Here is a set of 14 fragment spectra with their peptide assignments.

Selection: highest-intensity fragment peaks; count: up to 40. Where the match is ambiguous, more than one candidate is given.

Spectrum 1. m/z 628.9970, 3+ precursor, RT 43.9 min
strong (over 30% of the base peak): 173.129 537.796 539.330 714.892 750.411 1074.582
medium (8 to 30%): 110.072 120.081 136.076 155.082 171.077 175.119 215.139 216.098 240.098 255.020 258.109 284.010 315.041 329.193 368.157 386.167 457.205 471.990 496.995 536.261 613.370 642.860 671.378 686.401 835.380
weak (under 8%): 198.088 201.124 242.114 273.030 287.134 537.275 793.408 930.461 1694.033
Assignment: [+42.0106]-GASQASGPLPGPHFPLPGR
Confidence: almost certain, 99%
PTMs: acetylation on the N-terminus | Protein's organism: Homo sapiens | Observed mass: 1883.969 Da
Assignments:
ion	m/z
y10^2+	537.796
y10	1074.582
y5	539.330
y14^2+	714.892
y15^2+	750.411
b3-H2O	240.098
y13^2+	671.378
b5	457.205
b2	171.077
y3	329.193
int. SQ	216.098
b4-H2O	368.157
y6	686.401
y1	175.119
b4	386.167
H immonium	110.072
int. PGPHF	536.261
int. GP	155.082
F immonium	120.081
b3	258.109
y12^2+	642.860
int. SQ-H2O	198.088
int. SGP	242.114
int. ASQ	287.134

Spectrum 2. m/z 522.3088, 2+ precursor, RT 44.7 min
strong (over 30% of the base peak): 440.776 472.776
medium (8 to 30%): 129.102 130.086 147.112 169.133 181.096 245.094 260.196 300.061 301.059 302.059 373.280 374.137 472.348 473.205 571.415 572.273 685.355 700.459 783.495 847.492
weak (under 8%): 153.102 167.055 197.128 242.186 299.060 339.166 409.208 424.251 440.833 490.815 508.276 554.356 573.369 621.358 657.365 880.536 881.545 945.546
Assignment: VPM[+15.9949]EVVLLK
Confidence: almost certain, 99%
PTMs: oxidation on M3 | Protein's organism: Homo sapiens | Observed mass: 1042.603 Da
Assignments:
ion	m/z
y8^2+	472.776
y8-CH4SO^2+	440.776
y6	700.459
y1	147.112
y7-CH4SO	783.495
b4	473.205
y1-NH3	130.086
b5	572.273
int. PM[+15.9949]EVVL	685.355
int. PM[+15.9949]	245.094
y1-H2O	129.102
int. PM[+15.9949]E	374.137
y7	847.492
a2	169.133
y2	260.196
y4	472.348
y5	571.415
y3	373.280
b2	197.128
y7^2+	424.251
y2-H2O	242.186
b5-CH4SO	508.276
b4-CH4SO	409.208

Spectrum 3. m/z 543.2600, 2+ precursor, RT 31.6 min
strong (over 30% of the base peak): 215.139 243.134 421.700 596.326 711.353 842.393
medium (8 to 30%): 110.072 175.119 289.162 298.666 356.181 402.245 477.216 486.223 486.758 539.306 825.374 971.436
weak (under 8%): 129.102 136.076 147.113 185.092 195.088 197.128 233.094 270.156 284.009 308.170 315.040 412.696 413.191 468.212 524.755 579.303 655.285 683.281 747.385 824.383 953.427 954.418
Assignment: LEMDGHLNR at M+1
Confidence: highly likely, 90%
PTMs: none | Protein's organism: Homo sapiens | Observed mass: 1084.505 Da (M+1 peak)
Assignments:
ion	m/z
y7	842.393
y5	596.326
a2	215.139
b2	243.134
y6	711.353
y7^2+	421.700
y8	971.436
y3	402.245
y8-H2O^2+	477.216
y2	289.162
y1	175.119
y4	539.306
y6^2+	356.181
H immonium	110.072
y8^2+	486.223
y5^2+	298.666
y7-NH3	825.374
y4^2+	270.156
int. GH	195.088
y5-NH3	579.303
y8-NH3	954.418
y8-H2O	953.427
y7-H2O	824.383
y7-NH3^2+	413.191
b6	683.281
y7-H2O^2+	412.696
int. GHL	308.170
a6	655.285

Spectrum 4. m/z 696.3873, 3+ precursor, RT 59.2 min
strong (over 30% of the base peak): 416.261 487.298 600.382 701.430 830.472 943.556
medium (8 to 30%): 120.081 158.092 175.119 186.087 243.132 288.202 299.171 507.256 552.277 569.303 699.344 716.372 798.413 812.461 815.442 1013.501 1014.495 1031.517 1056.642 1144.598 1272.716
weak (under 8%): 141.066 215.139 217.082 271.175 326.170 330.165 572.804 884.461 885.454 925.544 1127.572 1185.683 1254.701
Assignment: NALGNVFVSELLETLAQLR
Confidence: almost certain, 99%
PTMs: none | Protein's organism: Homo sapiens | Observed mass: 2086.140 Da
Assignments:
ion	m/z
y4	487.298
y7	830.472
y6	701.430
y8	943.556
y5	600.382
y3	416.261
b3	299.171
a2	158.092
b6	569.303
b2	186.087
y2	288.202
y1	175.119
b10	1031.517
y11	1272.716
b6-NH3	552.277
y7-H2O	812.461
b8-NH3	798.413
b11	1144.598
b7-NH3	699.344
y9	1056.642
b10-NH3	1014.495
F immonium	120.081
b8	815.442
int. EL	243.132
b10-H2O	1013.501
b7	716.372
int. SEL	330.165
y8-H2O	925.544
int. TL	215.139
int. SE	217.082
b11-NH3	1127.572
a3	271.175
y11-H2O	1254.701
y10	1185.683
b9-H2O	884.461

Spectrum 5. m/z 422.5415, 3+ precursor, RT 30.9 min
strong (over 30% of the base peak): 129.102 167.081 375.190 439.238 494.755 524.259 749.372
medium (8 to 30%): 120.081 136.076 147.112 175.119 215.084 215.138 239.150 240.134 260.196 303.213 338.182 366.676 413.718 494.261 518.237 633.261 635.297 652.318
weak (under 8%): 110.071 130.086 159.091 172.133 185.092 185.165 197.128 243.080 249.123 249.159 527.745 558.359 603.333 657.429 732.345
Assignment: EMQKPQWYR
Confidence: almost certain, 99%
PTMs: none | Protein's organism: Homo sapiens | Observed mass: 1264.603 Da
Assignments:
ion	m/z
y5	749.372
y3	524.259
y5^2+	375.190
y7-NH3^2+	494.755
y6^2+	439.238
y1	175.119
y2	338.182
y5-NH3^2+	366.676
Y immonium	136.076
y4	652.318
y4-NH3	635.297
W immonium	159.091
b2-H2O	243.080
y5-NH3	732.345

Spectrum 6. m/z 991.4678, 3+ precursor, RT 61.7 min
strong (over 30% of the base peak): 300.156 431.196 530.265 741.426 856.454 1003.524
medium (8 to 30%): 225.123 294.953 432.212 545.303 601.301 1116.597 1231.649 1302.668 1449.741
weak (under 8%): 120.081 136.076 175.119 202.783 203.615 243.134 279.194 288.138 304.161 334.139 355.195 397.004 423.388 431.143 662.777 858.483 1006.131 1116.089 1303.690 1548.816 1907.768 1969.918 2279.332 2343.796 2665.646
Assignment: [+42.0106]-TVGMVAGDEETYEVFADLFDPVIQER
Confidence: almost certain, 99%
PTMs: acetylation on the N-terminus | Protein's organism: Homo sapiens | Observed mass: 2971.382 Da
Assignments:
ion	m/z
b3	300.156
y6	741.426
b4	431.196
y7	856.454
b5	530.265
y8	1003.524
y12	1449.741
b2-H2O	225.123
y11	1302.668
y9	1116.597
y4	545.303
b6	601.301
b2	243.134
F immonium	120.081
y13	1548.816
y1	175.119
y2	304.161
int. GDEE	431.143
int. VGM	288.138
int. FAD	334.139
Y immonium	136.076

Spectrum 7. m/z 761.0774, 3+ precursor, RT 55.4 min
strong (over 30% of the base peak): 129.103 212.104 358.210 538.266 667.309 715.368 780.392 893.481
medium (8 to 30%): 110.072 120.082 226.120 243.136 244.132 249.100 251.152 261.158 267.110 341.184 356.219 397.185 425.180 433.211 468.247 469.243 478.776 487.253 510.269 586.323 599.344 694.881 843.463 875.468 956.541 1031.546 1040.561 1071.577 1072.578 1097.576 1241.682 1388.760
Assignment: ASEHLELIFGLDLKEVEPNK
Confidence: almost certain, 99%
PTMs: none | Protein's organism: Homo sapiens | Observed mass: 2280.210 Da
Assignments:
ion	m/z
y3	358.210
y1-H2O	129.103
b7	780.392
y6	715.368
b8	893.481
b6	667.309
b5	538.266
int. PN	212.104
y7	843.463
int. FGLD	433.211
y8^2+	478.776
y4-H2O	469.243
b10	1097.576
y3-NH3	341.184
b4	425.180
y5	586.323
F immonium	120.082
y2	261.158
int. HL	251.152
y4	487.253
a5	510.269
y11	1241.682
int. LE	243.136
y8	956.541
b9	1040.561
int. EH-H2O	249.100
H immonium	110.072
b8-H2O	875.468
int. EH	267.110
y9 13C	1072.578
y12	1388.760
y9	1071.577
a4	397.185
y12^2+	694.881
y4^2+	244.132
int. LEL	356.219

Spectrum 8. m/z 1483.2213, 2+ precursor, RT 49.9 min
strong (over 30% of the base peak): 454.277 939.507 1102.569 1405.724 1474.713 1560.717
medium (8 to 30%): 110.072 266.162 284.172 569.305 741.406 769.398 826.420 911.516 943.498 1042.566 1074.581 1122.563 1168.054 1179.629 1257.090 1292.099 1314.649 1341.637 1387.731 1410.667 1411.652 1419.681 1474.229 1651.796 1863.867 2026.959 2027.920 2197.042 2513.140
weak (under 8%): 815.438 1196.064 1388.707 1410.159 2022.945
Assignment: YIANLGHGLYPDMDPEHVGAFVDAVHK
Confidence: almost certain, 99%
PTMs: none | Protein's organism: Homo sapiens | Observed mass: 2964.428 Da
Assignments:
ion	m/z
y13	1405.724
b14	1560.717
b10	1102.569
b9	939.507
parent-NH3^2+	1474.713
y4	454.277
y17	1863.867
b7	769.398
b8	826.420
y9	943.498
y2	284.172
b12	1314.649
b26^2+ 13C	1410.667
parent-H2O^2+	1474.229
a7	741.406
y15	1651.796
y11	1179.629
y5	569.305
y2-H2O	266.162
b25^2+	1341.637
H immonium	110.072
a10	1074.581
y10	1042.566
b24^2+	1292.099
y20	2197.042
a9	911.516
y13-NH3	1388.707
b26^2+	1410.159
b18	2022.945
y7	815.438
y22^2+	1196.064

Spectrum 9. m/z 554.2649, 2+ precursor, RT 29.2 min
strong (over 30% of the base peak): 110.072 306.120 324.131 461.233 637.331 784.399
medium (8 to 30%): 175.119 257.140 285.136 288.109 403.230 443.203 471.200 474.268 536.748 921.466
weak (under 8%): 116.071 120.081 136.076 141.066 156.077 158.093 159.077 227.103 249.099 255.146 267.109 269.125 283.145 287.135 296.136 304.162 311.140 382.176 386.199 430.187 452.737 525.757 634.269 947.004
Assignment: GQ[+0.9840]HFYAVER
Confidence: almost certain, 99%
PTMs: deamidation on Q2 | Protein's organism: Homo sapiens | Observed mass: 1106.515 Da
Assignments:
ion	m/z
y6	784.399
y5	637.331
H immonium	110.072
y7^2+	461.233
b3	324.131
b3-H2O	306.120
y1	175.119
y4	474.268
int. HF	285.136
int. HF-CO	257.140
y7	921.466
a4	443.203
y3	403.230
b4	471.200
int. FY	311.140
int. FYA	382.176
y2-NH3	287.135
a2	159.077
y2	304.162
Y immonium	136.076
int. FY-CO	283.145
y1-NH3	158.093
F immonium	120.081
int. Q[+0.9840]H	267.109
b5	634.269
a3	296.136
y8^2+	525.757

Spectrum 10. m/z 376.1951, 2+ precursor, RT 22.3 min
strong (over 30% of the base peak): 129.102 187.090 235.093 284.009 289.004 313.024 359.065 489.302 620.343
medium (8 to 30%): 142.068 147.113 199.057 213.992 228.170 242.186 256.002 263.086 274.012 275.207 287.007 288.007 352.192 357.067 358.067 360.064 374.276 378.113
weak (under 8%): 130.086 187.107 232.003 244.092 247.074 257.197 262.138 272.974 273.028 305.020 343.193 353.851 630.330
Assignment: MMDVKK
Confidence: almost certain, 99%
PTMs: none | Protein's organism: Homo sapiens | Observed mass: 750.376 Da
Assignments:
ion	m/z
y1-H2O	129.102
y5	620.343
y4	489.302
a2	235.093
y3	374.276
y2	275.207
y1	147.113
b3	378.113
b2	263.086
y1-NH3	130.086
y2-H2O	257.197

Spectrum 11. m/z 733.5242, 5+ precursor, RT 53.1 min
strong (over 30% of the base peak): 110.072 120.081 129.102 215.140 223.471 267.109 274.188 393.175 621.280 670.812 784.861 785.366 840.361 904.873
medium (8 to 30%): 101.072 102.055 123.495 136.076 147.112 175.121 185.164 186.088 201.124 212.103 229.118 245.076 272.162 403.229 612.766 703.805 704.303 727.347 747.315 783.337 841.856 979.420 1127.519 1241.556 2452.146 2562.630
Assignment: HEIDSYDDRFQSADETGQDLVNANHEASDEVR at M+1
Confidence: highly likely, 90%
PTMs: none | Protein's organism: Homo sapiens | Observed mass: 3662.585 Da (M+1 peak)
Assignments:
ion	m/z
H immonium	110.072
b14^2+	840.361
b15^2+	904.873
y11^2+	621.280
b2	267.109
y12^2+	670.812
y14^2+ 13C	785.366
y14^2+	784.861
F immonium	120.081
y2	274.188
b12^2+	747.315
y13^2+	727.347
b11^2+ 13C	704.303
int. ID	229.118
E immonium	102.055
Y immonium	136.076
int. ID-CO	201.124
y3	403.229
y1	175.121
int. GQ	186.088
int. DE	245.076
y11	1241.556
y11-NH3^2+	612.766
b11^2+	703.805
Q immonium	101.072
y10	1127.519

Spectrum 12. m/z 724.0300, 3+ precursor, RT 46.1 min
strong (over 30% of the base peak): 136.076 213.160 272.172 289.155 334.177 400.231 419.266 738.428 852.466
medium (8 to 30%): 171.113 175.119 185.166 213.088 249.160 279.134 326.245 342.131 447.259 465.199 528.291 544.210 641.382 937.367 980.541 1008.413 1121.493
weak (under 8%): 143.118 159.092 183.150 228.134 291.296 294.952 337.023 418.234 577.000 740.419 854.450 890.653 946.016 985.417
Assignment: VAYIPDEMAAQQNPLQQPR at M+1
Confidence: highly likely, 85%
Next best: VAYIPDEMAAQ[+0.9840]QNPLQQPR, less likely, 5%
The 1 Da shift has two readings: isotope or deamidation.
PTMs: none | Protein's organism: Homo sapiens | Observed mass: 2169.068 Da (M+1 peak)
Assignments under the best match:
ion	m/z
y6	738.428
b3	334.177
Y immonium	136.076
y2	272.172
y3	400.231
a4	419.266
y7	852.466
y4	528.291
y1	175.119
b4	447.259
b2	171.113
int. PDE	342.131
int. PD	213.088
int. PDEMA	544.210
a2	143.118

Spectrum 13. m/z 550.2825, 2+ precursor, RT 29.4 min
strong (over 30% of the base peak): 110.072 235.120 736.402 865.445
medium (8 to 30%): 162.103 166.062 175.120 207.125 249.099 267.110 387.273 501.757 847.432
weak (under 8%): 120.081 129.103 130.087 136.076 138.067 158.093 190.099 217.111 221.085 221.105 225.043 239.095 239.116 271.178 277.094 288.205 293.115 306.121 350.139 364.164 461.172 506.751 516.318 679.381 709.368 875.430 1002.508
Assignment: PHEGYEVLR
Confidence: almost certain, 99%
PTMs: none | Protein's organism: Homo sapiens | Observed mass: 1098.550 Da
Assignments:
ion	m/z
b2	235.120
y7	865.445
y6	736.402
H immonium	110.072
y1	175.120
int. HE	267.110
y7-H2O	847.432
y3	387.273
a2	207.125
int. HE-H2O	249.099
y8^2+	501.757
y8	1002.508
b3	364.164
Y immonium	136.076
y1-NH3	158.093
y5	679.381
y4	516.318
int. HE-CO	239.116
int. EGY	350.139
y2-NH3	271.178
y2	288.205
b2-H2O	217.111
int. YE	293.115

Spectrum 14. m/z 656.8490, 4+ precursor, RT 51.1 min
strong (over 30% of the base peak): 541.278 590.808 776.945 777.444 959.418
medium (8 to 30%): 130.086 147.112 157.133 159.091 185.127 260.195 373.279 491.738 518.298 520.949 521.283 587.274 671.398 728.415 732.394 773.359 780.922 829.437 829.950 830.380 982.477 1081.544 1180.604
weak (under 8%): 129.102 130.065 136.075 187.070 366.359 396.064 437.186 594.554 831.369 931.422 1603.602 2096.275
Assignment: DRISDWGELPNGTRVPMEVVLLK
Confidence: highly likely, 90%
PTMs: none | Protein's organism: Homo sapiens | Observed mass: 2623.367 Da
Assignments:
ion	m/z
y14^2+ 13C	777.444
y14^2+	776.945
b8	959.418
b5	587.274
y13^2+	728.415
y12^2+	671.398
y14^3+	518.298
b7	830.380
y1	147.112
b6	773.359
y2	260.195
W immonium	159.091
y3	373.279
y1-NH3	130.086
a8	931.422
int. GE	187.070
y1-H2O	129.102

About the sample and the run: The biological source of the sample is Homo sapiens. Peptides were generated by digestion with trypsin. Spectra were acquired by HCD fragmentation.